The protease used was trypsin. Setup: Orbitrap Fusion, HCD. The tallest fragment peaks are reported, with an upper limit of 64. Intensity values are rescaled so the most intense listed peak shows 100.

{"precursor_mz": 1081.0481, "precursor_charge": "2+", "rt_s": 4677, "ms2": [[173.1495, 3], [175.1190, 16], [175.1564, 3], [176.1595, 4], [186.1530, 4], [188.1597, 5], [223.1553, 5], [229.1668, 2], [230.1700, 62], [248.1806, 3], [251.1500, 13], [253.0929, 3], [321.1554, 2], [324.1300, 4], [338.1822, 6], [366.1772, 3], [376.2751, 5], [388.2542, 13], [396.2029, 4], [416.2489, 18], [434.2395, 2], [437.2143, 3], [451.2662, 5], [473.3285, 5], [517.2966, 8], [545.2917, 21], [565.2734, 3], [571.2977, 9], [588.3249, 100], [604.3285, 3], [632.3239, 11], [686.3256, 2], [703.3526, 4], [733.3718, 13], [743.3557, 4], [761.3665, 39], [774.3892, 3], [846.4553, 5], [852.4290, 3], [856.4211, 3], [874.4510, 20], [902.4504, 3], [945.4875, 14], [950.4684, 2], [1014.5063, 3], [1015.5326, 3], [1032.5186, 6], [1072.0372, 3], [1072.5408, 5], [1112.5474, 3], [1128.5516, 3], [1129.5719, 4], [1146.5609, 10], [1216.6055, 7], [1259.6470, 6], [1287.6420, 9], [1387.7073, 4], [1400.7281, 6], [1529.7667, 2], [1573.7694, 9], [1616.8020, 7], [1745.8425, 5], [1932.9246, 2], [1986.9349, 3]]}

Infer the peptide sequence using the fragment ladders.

The 2+ precursor at m/z 1081.0481 corresponds to a neutral mass of 2160.082 Da.

y ladder as read from the C-terminus, with water plus a proton (19.018) as the base:
y1 175.1190: +156.1012 = R
y2 338.1822: +163.0632 = Y
y3 451.2662: +113.0840 = L/I
y4 588.3249: +137.0587 = H
y5 703.3526: +115.0277 = D
y6 774.3892: +71.0366 = A
y7 902.4504: +128.0612 = Q
y8 1015.5326: +113.0822 = L/I
y9 1129.5719: +114.0393 = N
y10 1216.6055: +87.0336 = S
y11 1287.6420: +71.0365 = A
y12 1400.7281: +113.0861 = L/I
y13 1529.7667: +129.0386 = E
y14 1616.8020: +87.0353 = S
y15 1745.8425: +129.0405 = E
Delta (MH+ - last y): 415.25 = W with the terminal +229.16

In the b series, reading runs from the N-terminus and begins at a proton (1.007):
b1 416.2489: +415.2416 = W with the terminal +229.16
b2 545.2917: +129.0428 = E
b3 632.3239: +87.0322 = S
b4 761.3665: +129.0426 = E
b5 874.4510: +113.0845 = L/I
b6 945.4875: +71.0365 = A
b7 1032.5186: +87.0311 = S
b8 1146.5609: +114.0423 = N
b9 1259.6470: +113.0861 = L/I
b10 1387.7073: +128.0603 = Q
b 1573.7694: +186.0621 = a gap, perhaps W, or A + D, or E + G

The peptide in the match is (tmt)-WESEIASNLQADHLYR, at 2160.080 Da by calculation. Caveat: nothing in these steps tells L from I.

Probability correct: 99%
Interpreted peaks:
- 175.12: y1
- 338.18: y2
- 451.27: y3
- 588.32: y4
- 703.35: y5
- 774.39: y6
- 902.45: y7
- 1015.53: y8
- 1129.57: y9
- 1216.61: y10
- 1287.64: y11
- 1400.73: y12
- 1529.77: y13
- 1616.80: y14
- 1745.84: y15
- 416.25: b1
- 545.29: b2
- 632.32: b3
- 761.37: b4
- 874.45: b5
- 945.49: b6
- 1032.52: b7
- 1146.56: b8
- 1259.65: b9
- 1387.71: b10
- 1573.77: b12
- 321.16: y2-NH3
- 434.24: y3-NH3
- 571.30: y4-NH3
- 686.33: y5-NH3
- 1112.55: y9-NH3
- 743.36: b4-H2O
- 1014.51: b7-H2O
- 1128.55: b8-H2O
- 388.25: a1
- 517.30: a2
- 604.33: a3
- 733.37: a4
- 846.46: a5
- 1072.04: precursor-H2O²⁺
- 1072.54: precursor-NH3²⁺
- 223.16: int HL-CO
- 251.15: int HL
- 253.09: int DH
- 324.13: int ADH
- 366.18: int DHL
- 437.21: int ADHL
- 230.17: tag ion